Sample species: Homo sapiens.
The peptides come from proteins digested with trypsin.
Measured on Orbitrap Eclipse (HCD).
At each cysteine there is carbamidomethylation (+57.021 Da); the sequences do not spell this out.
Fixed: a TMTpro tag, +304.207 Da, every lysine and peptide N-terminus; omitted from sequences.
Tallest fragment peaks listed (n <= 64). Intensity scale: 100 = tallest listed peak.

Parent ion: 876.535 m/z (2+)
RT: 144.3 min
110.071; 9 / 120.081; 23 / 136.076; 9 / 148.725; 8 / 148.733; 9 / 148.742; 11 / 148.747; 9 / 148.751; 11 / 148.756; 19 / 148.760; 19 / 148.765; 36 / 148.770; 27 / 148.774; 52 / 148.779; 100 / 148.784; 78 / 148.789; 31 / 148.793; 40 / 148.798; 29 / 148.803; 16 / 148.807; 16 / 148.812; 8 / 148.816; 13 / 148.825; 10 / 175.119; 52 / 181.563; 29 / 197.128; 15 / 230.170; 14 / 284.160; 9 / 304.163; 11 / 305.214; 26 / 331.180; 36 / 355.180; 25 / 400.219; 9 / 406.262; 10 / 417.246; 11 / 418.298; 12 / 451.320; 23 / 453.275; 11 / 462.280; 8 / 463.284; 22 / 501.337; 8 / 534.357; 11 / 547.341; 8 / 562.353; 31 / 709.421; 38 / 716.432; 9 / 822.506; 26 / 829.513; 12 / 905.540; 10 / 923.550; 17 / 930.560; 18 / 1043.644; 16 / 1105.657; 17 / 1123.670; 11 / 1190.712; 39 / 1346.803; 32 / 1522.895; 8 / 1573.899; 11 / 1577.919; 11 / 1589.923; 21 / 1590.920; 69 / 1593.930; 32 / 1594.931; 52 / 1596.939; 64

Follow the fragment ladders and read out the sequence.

In neutral form, the 2+ precursor at m/z 876.535 has a mass of 1751.055 Da.

Here is the y series, read from the C-terminus and starting from water plus a proton (19.018):
y1 175.119: +156.101 = R
y2 304.163: +129.044 = E
y3 417.246: +113.083 = L/I
y? 716.432: +299.186 = residues not identified by this step
y? 829.513: +113.081 = L/I
y? 930.560: +101.047 = T
y? 1043.644: +113.084 = L/I
y? 1190.712: +147.068 = F
y? 1346.803: +156.091 = a gap consistent with R, or G + V
Step from the final y ion to the whole peptide (MH+): 405.26 = T with the terminal +304.21

b-ion series, N-terminus onward, starting at 1.007 (a proton):
b1 406.262: +405.255 = T with the terminal +304.21
b2 463.284: +57.022 = G
b3 562.353: +99.069 = V
b4 709.421: +147.068 = F
b5 822.506: +113.085 = L/I
b6 923.550: +101.044 = T
b8 1123.670: +200.120 = a gap consistent with L/I + S, or T + V

From b 1123.670, y 716.432 and the neutral mass: 87.03 = S
From b 1123.670, y 417.246 and the neutral mass: 212.15 = a gap consistent with L/I + V

That gives TGVFLTLS{212.15}LER; these steps do not settle the rest. Any L could be I.

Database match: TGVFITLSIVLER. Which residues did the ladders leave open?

IV weighs 212.152, for the gap of 212.15.
Peptide mass: 1751.052 Da (calculated).

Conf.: 99%
Peak assignments:
y(1) +R	175.119
y(2) +E	304.163
y(3) +L	417.246
y(6) +SIV	716.432
y(7) +L	829.513
y(8) +T	930.560
y(9) +I	1043.644
y(10) +F	1190.712
y(12) +GV	1346.803
b(1) +T	406.262
b(2) +G	463.284
b(3) +V	562.353
b(4) +F	709.421
b(5) +I	822.506
b(6) +T	923.550
b(8) +LS	1123.670
y(3)-NH3	400.219
b(6)-H2O	905.540
b(8)-H2O	1105.657
a(3)	534.357
F immonium	120.081
tag ion	305.214